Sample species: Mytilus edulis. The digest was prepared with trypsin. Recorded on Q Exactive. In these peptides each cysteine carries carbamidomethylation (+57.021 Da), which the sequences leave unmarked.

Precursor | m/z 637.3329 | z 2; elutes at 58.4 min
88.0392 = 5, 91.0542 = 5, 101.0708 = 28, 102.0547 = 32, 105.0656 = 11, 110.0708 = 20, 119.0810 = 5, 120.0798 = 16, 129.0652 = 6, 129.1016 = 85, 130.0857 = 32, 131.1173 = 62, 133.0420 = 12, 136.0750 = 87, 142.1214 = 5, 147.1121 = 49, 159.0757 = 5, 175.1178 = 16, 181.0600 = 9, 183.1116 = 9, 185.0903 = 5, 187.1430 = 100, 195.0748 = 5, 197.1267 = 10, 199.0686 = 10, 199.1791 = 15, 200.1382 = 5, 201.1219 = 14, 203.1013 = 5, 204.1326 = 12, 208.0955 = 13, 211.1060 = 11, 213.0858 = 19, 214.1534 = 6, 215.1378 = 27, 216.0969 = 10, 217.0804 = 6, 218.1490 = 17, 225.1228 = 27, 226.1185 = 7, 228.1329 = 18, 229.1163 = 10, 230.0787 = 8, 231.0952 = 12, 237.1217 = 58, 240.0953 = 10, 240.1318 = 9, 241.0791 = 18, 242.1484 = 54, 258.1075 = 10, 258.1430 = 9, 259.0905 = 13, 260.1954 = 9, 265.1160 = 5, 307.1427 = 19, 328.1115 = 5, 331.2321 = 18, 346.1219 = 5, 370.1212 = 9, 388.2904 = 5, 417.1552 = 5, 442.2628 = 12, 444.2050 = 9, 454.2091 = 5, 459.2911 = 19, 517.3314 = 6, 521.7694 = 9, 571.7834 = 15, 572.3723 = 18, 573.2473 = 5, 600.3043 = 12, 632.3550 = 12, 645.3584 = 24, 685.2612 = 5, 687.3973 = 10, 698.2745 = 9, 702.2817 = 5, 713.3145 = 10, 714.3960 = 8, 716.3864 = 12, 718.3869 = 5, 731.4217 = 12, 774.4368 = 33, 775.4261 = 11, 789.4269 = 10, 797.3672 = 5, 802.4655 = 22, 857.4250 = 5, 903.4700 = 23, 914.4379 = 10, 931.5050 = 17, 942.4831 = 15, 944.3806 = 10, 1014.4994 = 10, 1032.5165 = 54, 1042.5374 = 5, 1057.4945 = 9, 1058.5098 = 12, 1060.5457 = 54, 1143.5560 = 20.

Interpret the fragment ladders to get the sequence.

The neutral mass of the precursor (m/z 637.3329, 2+) is 1272.651 Da.

Start at 19.018 (water plus a proton) and follow the y series from the C-terminus:
y1 147.1121: +128.0943 = K
y2 218.1490: +71.0369 = A
y3 331.2321: +113.0831 = L/I
y4 459.2911: +128.0590 = Q
y5 572.3723: +113.0812 = L/I
y6 687.3973: +115.0250 = D
y7 774.4368: +87.0395 = S
y8 903.4700: +129.0332 = E
y9 1032.5165: +129.0465 = E
Whole peptide (MH+) minus the last y ion: 241.14 = possibly L/I + Q

Reading the b ions from the N-terminus, with a proton (1.007) as the start:
b2 242.1484: +241.1411 = possibly L/I + Q
b ion 702.2817: +460.1333 = a gap of unknown composition

The steps fix [gap 241.1411]EESDLQLAK, where a mass stands for residues that they leave open. Each L may be isoleucine.

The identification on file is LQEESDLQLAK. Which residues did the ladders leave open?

LQ weighs 241.143, for the gap of 241.1411.
The peptide's calculated mass is 1272.656 Da.

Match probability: 99%
Peak labels: Imm-D at 88.0392; Imm-Q at 101.0708; Imm-E at 102.0547; y1-H2O at 129.1016; y1-NH3 at 130.0857; y1 at 147.1121; y2-H2O at 200.1382; y2-NH3 at 201.1219; a2 at 214.1534; y2 at 218.1490; b2-NH3 at 225.1228; b2 at 242.1484; internal EES-H2O at 328.1115; y3 at 331.2321; internal EES at 346.1219; y4-NH3 at 442.2628; internal SDLQ at 444.2050; y4 at 459.2911; y10-H2O++ at 571.7834; y5 at 572.3723; b6-NH3 at 685.2612; y6 at 687.3973; b6 at 702.2817; y7 at 774.4368; b7-H2O at 797.3672; y8 at 903.4700; y9-H2O at 1014.4994; y9 at 1032.5165; y10-NH3 at 1143.5560
Likely co-fragmented peptide: TIEEAVDEKIK [z=2] - b2 at 215.1378; y2 at 260.1954; y3 at 388.2904; y4 at 517.3314; y5 at 632.3550; y6 at 731.4217; y7 at 802.4655; y8 at 931.5050; y9 at 1060.5457